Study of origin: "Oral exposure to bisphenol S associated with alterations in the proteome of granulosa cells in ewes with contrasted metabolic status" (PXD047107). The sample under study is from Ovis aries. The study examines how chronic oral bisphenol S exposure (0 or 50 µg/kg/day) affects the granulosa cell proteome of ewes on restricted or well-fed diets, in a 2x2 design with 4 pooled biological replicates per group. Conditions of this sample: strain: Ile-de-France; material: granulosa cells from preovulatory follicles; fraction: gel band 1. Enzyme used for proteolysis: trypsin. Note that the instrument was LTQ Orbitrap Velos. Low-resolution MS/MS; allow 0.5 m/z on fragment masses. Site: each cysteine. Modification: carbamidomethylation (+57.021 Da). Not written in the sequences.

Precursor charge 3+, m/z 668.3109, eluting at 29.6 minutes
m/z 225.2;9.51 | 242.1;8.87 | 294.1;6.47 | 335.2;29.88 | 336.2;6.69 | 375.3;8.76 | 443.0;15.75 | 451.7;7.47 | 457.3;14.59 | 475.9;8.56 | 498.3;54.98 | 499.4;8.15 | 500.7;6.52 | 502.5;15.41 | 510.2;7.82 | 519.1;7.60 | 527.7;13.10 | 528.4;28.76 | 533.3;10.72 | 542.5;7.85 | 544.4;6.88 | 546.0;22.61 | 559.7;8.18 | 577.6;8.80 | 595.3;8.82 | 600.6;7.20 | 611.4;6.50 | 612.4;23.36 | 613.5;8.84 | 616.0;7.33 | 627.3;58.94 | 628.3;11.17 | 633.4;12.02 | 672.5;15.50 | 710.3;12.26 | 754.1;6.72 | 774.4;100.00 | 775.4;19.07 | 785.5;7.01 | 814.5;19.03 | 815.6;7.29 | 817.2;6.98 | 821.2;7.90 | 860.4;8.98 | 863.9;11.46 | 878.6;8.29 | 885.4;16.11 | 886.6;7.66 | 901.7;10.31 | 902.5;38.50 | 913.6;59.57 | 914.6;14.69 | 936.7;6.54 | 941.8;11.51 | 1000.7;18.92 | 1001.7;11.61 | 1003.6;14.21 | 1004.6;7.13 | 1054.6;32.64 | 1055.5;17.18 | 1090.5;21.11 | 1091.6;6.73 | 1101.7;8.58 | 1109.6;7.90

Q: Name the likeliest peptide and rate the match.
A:
#1 IQKLESDVSTQM(+15.99)EYCR 99%

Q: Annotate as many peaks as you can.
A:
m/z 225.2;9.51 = b2-NH3 | 242.1;8.87 = b2 | 294.1;6.47 = unassigned | 335.2;29.88 = y2 | 336.2;6.69 = unassigned | 375.3;8.76 = unassigned | 443.0;15.75 = unassigned | 451.7;7.47 = y6^2 | 457.3;14.59 = b8^2 | 475.9;8.56 = unassigned | 498.3;54.98 = y3 | 499.4;8.15 = y3 13C | 500.7;6.52 = b9^2 | 502.5;15.41 = y7^2 | 510.2;7.82 = unassigned | 519.1;7.60 = unassigned | 527.7;13.10 = unassigned | 528.4;28.76 = unassigned | 533.3;10.72 = unassigned | 542.5;7.85 = b10-H2O^2 | 544.4;6.88 = unassigned | 546.0;22.61 = y8^2 | 559.7;8.18 = unassigned | 577.6;8.80 = unassigned | 595.3;8.82 = y9^2 | 600.6;7.20 = unassigned | 611.4;6.50 = unassigned | 612.4;23.36 = b5 | 613.5;8.84 = b5 13C | 616.0;7.33 = unassigned | 627.3;58.94 = y4 | 628.3;11.17 = y4 13C | 633.4;12.02 = unassigned | 672.5;15.50 = unassigned | 710.3;12.26 = unassigned | 754.1;6.72 = unassigned | 774.4;100.00 = y5 | 775.4;19.07 = y5 13C | 785.5;7.01 = unassigned | 814.5;19.03 = b7 | 815.6;7.29 = b7 13C | 817.2;6.98 = unassigned | 821.2;7.90 = unassigned | 860.4;8.98 = unassigned | 863.9;11.46 = unassigned | 878.6;8.29 = unassigned | 885.4;16.11 = y6-NH3 | 886.6;7.66 = y6-NH3 13C | 901.7;10.31 = unassigned | 902.5;38.50 = y6 | 913.6;59.57 = b8 | 914.6;14.69 = b8 13C | 936.7;6.54 = y15-H2O^2 | 941.8;11.51 = unassigned | 1000.7;18.92 = b9 | 1001.7;11.61 = b9 13C | 1003.6;14.21 = y7 | 1004.6;7.13 = y7 13C | 1054.6;32.64 = unassigned | 1055.5;17.18 = unassigned | 1090.5;21.11 = y8 | 1091.6;6.73 = y8 13C | 1101.7;8.58 = b10 | 1109.6;7.90 = unassigned

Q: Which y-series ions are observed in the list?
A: y2, y3, y4, y5, y6, y7, y8 and y9.